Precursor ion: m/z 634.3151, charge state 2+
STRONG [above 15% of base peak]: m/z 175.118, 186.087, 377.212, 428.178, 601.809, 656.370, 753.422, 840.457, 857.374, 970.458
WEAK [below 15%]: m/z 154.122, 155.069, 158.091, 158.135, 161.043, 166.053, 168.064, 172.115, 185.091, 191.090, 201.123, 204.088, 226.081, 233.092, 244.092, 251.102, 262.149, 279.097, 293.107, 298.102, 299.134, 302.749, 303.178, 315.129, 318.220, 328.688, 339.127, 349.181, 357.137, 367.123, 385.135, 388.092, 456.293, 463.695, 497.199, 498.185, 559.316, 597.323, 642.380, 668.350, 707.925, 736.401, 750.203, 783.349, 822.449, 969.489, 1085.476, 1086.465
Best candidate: (+42.01)-AANESPPPLSSR
Estimated probability: 99%
Modified residues: acetylation on the N-terminus | Elemental formula: C53H86N16O20 | Explained intensity: 59% | Bond coverage: 9 of 11 | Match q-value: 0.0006 | From protein: Uncharacterized protein (CHLRE_17g743947v5, A0A2K3CRY1) | Protein positions: 2-13 | Protein's organism: Chlamydomonas reinhardtii | Precursor neutral mass: 1266.616 Da
Interpreted peaks:
y1-NH3	158.091
y1	175.118
b2	185.091
internal-AN	186.087
internal-LS	201.123
internal-NE-H2O	226.081
internal-NE	244.092
y2	262.149
b3	299.134
internal-ANE	315.129
y6++	328.688
y3	349.181
y7++	377.212
b4	428.178
b5-H2O	497.199
b5-NH3	498.185
y5	559.316
y6	656.370
y7-NH3	736.401
y7	753.422
y8-H2O	822.449
y8	840.457
y9	969.489

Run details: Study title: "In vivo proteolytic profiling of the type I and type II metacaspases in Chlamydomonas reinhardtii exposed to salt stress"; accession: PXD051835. Species sampled: Chlamydomonas reinhardtii. Experimental condition: material: cells; extract: N-terminal peptides enriched by strong cation exchange; mix: wild type (light label) and metacaspase mutant (heavy label). Enzyme used for proteolysis: trypsin. Mass spectrometer Q Exactive HF, fragmentation HCD.